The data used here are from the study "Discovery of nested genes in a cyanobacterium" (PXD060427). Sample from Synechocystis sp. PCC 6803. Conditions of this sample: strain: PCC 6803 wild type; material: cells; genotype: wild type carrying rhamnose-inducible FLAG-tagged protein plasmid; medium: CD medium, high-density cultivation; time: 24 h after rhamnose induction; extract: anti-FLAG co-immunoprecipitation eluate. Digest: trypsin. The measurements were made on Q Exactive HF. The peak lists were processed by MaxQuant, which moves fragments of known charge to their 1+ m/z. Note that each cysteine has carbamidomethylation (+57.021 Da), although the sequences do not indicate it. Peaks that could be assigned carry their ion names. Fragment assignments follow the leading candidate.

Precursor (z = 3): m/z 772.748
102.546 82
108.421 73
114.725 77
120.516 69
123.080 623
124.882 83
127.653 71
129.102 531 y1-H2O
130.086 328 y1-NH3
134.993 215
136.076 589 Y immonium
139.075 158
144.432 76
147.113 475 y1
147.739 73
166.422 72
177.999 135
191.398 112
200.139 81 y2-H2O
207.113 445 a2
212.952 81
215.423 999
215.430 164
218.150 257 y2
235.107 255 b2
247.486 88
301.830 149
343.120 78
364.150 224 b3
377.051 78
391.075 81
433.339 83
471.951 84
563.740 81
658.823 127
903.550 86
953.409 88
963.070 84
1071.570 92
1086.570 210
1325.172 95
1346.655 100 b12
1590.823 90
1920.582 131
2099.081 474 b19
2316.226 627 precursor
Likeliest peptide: YAEILADRGELDRIIQAGNAK, probability 90%
Chemical formula: C100H166N30O33
Protein: Tryptophan--tRNA ligase (trpS, P73655)
Position in protein: 294-314
Taxon: Synechocystis sp.
Stretches of unproven order: Y1-A2, I4-D12, R13-N19